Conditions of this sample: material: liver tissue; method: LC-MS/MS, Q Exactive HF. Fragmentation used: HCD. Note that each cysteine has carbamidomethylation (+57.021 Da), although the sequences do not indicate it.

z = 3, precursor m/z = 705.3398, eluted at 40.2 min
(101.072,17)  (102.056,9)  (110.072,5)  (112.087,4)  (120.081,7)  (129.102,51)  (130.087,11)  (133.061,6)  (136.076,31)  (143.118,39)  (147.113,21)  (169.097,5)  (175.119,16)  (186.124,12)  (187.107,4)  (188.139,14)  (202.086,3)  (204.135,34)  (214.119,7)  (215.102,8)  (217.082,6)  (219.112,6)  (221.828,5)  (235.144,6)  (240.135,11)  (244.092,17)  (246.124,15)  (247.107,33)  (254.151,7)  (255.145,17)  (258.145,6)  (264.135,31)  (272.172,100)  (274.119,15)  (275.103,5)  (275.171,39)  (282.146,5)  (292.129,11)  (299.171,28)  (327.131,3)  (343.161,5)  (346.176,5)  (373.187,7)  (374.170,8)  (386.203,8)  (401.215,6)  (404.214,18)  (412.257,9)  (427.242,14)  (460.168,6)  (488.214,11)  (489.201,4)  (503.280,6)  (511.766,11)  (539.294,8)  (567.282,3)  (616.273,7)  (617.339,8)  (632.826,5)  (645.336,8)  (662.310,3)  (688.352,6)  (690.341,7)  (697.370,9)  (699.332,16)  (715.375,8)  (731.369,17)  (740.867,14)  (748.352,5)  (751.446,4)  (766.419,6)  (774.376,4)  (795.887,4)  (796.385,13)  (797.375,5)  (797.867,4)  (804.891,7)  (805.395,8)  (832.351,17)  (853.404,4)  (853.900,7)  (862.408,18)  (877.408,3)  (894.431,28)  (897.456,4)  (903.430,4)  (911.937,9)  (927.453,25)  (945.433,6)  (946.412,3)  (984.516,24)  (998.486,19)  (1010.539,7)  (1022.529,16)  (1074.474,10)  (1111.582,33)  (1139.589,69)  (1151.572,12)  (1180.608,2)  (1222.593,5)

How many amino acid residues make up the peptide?
18 amino acid residues.

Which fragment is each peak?
- 101.072: a1
- 102.056: E immonium
- 129.102: y1-18
- 130.087: y1-17
- 136.076: Y immonium
- 147.113: y1
- 186.124: y2-18
- 187.107: y2-17
- 204.135: y2
- 214.119: NV internal
- 215.102: VD internal
- 217.082: TD internal
- 244.092: DQ internal
- 258.145: y3-17
- 264.135: a2
- 274.119: b2-18
- 275.103: b2-17
- 275.171: y3
- 292.129: b2
- 343.161: VDQ internal
- 373.187: b3-18
- 374.170: b3-17
- 386.203: y4-18
- 404.214: y4
- 460.168: DQTD internal
- 488.214: b4-18
- 489.201: b4-17
- 503.280: y5
- 511.766: y9^2
- 567.282: y10-18^2
- 616.273: b5-18
- 632.826: y11^2
- 690.341: y12^2
- 699.332: prec-18^3
- 731.369: y7
- 740.867: y13^2
- 795.887: y14-18^2
- 796.385: y14-17^2
- 804.891: y14^2
- 805.395: y14^2 13C
- 832.351: b7-18
- 853.404: y15-18^2
- 853.900: y15-17^2
- 862.408: y15^2
- 877.408: y8-17
- 894.431: y8
- 903.430: y16-17^2
- 911.937: y16^2
- 945.433: b8-18
- 946.412: b8-17
- 1022.529: y9
- 1074.474: b9-18
- 1151.572: y10

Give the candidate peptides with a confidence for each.
QYVDQTDLEKYNNVEAGK
Est. probability: 0.99
Could also be: nothing close